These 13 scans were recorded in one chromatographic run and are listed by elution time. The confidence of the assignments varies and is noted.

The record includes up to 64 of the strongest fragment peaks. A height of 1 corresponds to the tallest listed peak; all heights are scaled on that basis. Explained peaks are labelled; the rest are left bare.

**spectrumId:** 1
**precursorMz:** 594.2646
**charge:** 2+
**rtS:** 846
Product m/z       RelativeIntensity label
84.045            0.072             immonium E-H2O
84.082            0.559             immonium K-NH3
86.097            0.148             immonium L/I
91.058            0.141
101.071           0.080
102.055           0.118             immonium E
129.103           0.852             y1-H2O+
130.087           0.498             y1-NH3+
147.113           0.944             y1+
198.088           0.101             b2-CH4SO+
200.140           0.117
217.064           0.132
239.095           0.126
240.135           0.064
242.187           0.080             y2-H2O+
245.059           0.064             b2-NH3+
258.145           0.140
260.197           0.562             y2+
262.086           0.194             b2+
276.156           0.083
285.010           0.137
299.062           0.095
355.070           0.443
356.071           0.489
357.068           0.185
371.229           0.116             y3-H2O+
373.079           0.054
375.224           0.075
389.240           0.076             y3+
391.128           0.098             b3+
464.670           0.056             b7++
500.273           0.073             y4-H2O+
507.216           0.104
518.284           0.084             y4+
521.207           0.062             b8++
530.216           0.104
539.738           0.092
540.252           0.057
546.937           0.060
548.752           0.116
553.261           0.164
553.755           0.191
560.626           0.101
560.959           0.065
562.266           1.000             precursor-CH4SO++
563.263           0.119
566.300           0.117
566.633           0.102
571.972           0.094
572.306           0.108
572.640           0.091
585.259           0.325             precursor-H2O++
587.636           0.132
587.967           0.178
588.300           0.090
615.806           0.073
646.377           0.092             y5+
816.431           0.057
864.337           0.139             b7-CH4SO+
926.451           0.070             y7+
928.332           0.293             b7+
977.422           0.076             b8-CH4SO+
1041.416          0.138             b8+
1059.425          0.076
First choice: M[Oxidation]NEEKEELK, carrying a sodium ion in place of a proton (+21.982 Da) at an undetermined site (0.90)

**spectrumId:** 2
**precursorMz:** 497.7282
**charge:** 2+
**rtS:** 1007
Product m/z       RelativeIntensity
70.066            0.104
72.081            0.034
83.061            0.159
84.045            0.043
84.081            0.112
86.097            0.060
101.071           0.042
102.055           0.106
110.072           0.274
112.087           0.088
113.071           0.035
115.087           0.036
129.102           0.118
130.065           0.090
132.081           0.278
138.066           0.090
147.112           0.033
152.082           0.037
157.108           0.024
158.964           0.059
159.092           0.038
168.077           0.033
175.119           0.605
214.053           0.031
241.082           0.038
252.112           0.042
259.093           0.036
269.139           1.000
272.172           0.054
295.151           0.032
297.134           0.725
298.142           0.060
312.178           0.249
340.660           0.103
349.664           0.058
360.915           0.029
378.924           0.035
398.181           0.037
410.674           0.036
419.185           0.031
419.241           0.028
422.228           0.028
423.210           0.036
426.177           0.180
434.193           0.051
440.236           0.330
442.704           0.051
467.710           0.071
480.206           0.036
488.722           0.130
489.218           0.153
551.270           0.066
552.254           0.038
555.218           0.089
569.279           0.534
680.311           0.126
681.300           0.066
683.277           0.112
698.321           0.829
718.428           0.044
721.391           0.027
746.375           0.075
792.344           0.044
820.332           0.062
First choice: not identified

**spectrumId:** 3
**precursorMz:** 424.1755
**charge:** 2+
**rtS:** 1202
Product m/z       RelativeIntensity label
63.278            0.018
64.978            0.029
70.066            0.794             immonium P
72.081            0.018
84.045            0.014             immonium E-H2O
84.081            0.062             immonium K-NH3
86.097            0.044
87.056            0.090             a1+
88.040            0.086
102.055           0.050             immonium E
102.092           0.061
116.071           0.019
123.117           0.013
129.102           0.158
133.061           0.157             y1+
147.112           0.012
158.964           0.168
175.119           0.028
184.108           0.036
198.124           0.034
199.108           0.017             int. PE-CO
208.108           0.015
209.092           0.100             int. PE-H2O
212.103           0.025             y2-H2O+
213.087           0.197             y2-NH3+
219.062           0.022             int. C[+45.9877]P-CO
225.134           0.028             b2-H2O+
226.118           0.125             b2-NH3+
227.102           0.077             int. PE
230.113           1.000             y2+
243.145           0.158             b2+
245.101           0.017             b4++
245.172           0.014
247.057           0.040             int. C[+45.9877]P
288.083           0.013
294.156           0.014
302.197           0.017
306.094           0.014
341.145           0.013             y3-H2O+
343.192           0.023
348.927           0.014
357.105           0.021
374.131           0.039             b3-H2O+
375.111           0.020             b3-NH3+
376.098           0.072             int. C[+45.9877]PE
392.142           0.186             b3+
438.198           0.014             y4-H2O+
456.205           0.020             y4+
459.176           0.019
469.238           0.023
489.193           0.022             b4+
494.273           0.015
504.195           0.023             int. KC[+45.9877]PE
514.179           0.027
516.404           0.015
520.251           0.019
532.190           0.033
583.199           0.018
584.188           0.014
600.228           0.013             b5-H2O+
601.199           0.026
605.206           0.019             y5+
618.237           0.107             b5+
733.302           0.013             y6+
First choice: NKC[+45.9877]PEPN (0.90)

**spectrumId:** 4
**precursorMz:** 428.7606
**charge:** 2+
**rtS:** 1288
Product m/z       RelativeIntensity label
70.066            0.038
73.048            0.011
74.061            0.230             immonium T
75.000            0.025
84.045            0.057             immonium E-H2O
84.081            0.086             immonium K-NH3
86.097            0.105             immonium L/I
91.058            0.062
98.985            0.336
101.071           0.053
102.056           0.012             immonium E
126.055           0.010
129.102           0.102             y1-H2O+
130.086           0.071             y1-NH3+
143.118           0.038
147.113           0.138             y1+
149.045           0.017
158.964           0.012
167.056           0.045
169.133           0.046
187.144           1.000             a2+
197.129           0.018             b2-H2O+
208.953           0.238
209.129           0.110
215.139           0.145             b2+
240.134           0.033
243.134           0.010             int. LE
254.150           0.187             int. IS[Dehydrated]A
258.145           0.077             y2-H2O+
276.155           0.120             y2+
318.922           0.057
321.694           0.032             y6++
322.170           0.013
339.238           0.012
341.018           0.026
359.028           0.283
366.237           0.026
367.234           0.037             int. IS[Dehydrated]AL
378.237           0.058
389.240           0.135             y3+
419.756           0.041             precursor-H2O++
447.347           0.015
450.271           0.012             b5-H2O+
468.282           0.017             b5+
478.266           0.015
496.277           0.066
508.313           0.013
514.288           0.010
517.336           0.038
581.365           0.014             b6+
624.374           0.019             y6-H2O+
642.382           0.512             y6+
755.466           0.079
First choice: LTIS[Dehydrated]ALEK (0.80); or TLIS[Dehydrated]ALEK (0.10)
The order of two neighbouring residues is in doubt.

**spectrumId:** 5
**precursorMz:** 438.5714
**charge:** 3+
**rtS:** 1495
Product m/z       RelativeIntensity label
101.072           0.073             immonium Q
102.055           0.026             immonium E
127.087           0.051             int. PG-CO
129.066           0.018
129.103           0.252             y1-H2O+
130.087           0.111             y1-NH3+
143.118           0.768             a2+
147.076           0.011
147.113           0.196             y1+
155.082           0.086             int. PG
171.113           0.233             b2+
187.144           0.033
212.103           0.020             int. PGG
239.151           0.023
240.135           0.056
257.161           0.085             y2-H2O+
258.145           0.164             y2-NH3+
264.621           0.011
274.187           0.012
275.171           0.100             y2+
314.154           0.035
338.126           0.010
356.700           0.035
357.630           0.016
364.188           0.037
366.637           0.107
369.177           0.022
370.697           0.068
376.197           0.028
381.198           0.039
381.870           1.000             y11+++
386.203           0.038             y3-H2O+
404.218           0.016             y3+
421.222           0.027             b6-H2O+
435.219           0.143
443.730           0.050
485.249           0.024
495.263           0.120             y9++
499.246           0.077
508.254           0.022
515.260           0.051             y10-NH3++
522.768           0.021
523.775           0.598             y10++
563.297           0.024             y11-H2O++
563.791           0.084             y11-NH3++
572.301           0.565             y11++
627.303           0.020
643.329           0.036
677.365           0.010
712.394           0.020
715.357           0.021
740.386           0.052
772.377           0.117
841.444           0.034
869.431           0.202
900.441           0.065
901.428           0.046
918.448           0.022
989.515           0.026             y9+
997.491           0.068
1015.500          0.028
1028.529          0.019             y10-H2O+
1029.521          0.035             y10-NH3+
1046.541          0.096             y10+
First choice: AVPGGGCRVIEQK (0.90)

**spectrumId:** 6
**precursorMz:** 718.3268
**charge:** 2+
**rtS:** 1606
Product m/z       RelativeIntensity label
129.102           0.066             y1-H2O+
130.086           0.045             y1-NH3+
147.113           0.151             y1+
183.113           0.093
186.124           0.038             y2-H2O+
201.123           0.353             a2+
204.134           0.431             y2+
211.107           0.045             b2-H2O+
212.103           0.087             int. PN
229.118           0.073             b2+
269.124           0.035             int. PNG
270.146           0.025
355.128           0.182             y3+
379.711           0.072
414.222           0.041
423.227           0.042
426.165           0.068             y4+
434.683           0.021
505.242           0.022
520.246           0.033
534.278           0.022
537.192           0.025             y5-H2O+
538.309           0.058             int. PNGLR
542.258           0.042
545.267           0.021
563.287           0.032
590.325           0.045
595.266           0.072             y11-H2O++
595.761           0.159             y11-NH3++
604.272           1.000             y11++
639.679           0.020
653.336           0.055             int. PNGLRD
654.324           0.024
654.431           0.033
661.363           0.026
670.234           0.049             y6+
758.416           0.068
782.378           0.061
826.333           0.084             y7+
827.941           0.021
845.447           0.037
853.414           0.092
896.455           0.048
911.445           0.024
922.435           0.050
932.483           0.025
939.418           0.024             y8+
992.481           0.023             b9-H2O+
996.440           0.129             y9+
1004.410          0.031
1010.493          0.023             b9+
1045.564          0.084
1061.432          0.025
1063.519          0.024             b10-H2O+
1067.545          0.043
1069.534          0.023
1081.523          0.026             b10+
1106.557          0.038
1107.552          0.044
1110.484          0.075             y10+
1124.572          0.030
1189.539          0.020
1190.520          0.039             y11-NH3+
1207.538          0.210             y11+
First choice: EVPNGLRDEAC[+47.9847]GK (0.40)

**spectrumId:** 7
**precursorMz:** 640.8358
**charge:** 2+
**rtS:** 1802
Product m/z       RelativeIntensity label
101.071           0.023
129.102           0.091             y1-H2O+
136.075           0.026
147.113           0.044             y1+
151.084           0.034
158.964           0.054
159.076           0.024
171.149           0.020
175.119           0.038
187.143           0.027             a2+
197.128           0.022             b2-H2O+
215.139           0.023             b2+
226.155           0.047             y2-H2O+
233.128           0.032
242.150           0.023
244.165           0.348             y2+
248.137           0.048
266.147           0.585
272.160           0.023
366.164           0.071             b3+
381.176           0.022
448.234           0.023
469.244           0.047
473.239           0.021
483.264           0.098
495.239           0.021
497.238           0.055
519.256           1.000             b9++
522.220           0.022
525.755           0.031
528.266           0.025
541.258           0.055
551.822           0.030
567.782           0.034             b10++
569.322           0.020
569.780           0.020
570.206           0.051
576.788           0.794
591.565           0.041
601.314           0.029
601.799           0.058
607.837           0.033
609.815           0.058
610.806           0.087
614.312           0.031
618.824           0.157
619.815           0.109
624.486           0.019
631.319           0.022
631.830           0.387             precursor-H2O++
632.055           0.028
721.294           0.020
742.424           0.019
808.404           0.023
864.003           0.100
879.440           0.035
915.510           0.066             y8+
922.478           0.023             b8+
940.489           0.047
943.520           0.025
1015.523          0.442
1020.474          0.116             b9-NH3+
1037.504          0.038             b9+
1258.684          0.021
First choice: LTEGVLMRDPK with a sodium ion in place of a proton (+21.982 Da) (unlocalised) (0.90)

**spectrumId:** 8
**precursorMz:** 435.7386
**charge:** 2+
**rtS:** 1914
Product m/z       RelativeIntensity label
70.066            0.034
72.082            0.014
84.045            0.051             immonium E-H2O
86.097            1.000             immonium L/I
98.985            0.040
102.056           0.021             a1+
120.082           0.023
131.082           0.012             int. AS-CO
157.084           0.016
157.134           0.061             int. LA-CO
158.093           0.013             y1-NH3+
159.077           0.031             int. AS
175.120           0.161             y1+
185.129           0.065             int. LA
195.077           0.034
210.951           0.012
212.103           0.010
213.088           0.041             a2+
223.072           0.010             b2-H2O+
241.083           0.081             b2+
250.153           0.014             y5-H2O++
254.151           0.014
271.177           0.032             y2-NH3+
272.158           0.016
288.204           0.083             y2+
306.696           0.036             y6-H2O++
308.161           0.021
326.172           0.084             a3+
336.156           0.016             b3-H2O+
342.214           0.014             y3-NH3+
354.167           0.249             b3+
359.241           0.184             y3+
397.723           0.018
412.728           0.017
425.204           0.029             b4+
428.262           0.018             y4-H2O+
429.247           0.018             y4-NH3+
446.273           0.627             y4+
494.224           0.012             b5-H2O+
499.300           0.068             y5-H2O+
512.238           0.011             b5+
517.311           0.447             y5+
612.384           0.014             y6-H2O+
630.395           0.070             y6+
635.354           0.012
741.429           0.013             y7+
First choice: EE[Dehydrated]LASALR (0.55); or E[Dehydrated]ELASALR (0.35)
The peaks do not settle the modification site.

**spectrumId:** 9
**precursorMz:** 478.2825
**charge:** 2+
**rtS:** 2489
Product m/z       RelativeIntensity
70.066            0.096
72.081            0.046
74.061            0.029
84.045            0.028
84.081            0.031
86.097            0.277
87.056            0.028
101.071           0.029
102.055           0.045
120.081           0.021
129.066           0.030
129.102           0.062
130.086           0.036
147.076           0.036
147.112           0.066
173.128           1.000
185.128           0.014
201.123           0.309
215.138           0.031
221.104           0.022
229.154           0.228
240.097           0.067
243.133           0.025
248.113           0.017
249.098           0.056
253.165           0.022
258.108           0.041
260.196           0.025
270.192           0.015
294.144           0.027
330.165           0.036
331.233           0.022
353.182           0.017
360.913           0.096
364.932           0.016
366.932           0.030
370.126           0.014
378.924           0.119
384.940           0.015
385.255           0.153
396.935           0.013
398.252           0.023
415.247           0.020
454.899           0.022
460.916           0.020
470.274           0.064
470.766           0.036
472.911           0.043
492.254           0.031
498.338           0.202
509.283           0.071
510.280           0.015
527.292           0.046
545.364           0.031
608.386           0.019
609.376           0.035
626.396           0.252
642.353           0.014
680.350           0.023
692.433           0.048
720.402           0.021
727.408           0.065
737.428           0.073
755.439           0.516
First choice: unidentified

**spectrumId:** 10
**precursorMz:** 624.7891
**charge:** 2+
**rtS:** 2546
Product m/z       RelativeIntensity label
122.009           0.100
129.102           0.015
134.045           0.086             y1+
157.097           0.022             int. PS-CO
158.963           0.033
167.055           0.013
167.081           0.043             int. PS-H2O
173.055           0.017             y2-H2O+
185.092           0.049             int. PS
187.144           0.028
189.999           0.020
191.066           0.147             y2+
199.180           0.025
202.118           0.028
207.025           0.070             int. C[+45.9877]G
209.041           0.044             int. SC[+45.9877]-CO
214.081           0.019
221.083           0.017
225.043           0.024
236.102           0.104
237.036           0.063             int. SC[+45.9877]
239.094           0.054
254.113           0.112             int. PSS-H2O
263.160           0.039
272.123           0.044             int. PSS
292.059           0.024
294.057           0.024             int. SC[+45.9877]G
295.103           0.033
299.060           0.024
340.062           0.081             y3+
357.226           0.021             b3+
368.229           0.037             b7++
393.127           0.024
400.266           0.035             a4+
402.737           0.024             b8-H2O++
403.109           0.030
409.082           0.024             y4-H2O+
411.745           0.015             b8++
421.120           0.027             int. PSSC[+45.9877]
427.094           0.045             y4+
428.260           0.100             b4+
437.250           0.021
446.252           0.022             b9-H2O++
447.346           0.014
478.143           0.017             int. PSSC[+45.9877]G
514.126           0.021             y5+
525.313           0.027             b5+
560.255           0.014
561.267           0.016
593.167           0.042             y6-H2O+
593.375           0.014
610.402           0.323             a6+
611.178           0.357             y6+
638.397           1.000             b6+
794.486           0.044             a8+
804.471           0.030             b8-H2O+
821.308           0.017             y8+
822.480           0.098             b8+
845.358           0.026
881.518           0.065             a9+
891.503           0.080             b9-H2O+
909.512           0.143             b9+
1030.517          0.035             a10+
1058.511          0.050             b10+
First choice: RLSAPLPSSC[+45.9877]GD (0.90)

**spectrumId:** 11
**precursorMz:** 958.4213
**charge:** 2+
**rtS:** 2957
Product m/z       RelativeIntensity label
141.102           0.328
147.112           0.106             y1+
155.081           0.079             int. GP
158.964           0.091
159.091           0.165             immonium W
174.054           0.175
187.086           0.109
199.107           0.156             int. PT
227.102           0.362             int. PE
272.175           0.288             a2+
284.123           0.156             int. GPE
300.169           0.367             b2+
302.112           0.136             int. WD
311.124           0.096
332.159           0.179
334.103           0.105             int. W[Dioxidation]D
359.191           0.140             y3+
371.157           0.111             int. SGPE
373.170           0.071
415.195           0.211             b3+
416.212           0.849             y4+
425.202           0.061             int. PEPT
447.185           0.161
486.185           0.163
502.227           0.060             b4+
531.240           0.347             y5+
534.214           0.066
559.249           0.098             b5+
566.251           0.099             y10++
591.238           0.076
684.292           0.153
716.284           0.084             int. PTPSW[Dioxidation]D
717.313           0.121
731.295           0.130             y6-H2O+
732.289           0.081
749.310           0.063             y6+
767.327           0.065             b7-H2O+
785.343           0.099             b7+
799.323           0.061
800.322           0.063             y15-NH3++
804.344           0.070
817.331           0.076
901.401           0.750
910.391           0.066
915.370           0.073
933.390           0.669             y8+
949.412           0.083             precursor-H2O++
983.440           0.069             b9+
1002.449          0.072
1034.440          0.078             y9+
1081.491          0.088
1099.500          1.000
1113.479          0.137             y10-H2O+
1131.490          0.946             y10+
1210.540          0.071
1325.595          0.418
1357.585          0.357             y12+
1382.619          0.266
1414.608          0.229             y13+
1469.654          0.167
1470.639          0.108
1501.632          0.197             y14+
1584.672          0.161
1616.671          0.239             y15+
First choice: LWDSGPEPTPSW[Dioxidation]DGPDK (0.55); or LW[Dioxidation]DSGPEPTPSWDGPDK (0.25)
The peaks do not settle the modification site.

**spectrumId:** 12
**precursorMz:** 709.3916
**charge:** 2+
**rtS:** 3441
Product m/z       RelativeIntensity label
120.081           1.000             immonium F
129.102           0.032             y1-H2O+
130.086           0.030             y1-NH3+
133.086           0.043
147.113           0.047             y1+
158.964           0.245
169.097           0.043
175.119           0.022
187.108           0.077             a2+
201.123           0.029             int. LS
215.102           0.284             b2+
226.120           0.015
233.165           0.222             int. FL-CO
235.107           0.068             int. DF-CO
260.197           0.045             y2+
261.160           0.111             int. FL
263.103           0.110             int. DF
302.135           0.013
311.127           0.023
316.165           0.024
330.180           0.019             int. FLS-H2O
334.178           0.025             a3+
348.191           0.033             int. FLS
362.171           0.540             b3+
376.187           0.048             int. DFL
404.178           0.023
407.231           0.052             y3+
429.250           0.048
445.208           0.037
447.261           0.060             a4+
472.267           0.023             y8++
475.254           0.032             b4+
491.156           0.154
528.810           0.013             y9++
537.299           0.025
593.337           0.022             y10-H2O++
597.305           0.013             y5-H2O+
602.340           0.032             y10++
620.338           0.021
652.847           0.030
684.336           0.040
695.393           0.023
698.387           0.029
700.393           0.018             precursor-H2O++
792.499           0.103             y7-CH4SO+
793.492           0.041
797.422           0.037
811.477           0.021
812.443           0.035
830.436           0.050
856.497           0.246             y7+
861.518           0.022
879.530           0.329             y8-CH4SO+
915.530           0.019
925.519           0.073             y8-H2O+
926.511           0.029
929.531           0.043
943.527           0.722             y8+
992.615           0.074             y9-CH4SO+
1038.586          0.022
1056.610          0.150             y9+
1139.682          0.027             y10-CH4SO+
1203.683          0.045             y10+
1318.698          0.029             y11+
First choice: VDFLSKLPE[Dehydrated]M[Oxidation]LK (0.85)
Theoretical neutral mass: 1416.7687 Da
Error: -0.0 ppm
Intensity explained: 80%
Bonds covered: 8 of 11

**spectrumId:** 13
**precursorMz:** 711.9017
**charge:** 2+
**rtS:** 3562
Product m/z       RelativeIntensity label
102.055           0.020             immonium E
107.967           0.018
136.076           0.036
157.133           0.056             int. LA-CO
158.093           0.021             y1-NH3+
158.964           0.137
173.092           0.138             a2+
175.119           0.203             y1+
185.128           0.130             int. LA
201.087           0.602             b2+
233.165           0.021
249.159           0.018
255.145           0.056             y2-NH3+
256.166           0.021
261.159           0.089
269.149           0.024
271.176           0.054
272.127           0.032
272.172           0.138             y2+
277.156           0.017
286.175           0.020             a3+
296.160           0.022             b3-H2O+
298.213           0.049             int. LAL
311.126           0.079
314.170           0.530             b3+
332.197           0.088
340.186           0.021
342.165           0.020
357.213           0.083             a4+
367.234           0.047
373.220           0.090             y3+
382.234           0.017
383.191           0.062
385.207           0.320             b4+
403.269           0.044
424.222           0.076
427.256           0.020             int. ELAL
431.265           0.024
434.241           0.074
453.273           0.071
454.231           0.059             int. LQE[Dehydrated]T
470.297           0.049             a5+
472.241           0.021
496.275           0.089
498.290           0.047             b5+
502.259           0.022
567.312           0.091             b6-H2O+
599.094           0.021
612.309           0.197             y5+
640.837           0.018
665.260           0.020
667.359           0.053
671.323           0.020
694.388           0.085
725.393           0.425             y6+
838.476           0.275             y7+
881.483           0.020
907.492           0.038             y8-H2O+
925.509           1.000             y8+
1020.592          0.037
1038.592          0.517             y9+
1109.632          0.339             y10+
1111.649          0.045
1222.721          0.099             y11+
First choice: AELALSLLQE[Dehydrated]TPR (0.65)

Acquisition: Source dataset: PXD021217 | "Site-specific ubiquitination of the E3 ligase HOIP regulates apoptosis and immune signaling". Origin (species): Homo sapiens. Recorded for this sample: strain: HEK293T; material: cells; extract: GST-linear TUBE pulldown, in-gel tryptic digest. Digestion of the proteins employed trypsin. Instrument: Q Exactive (fragmentation by HCD).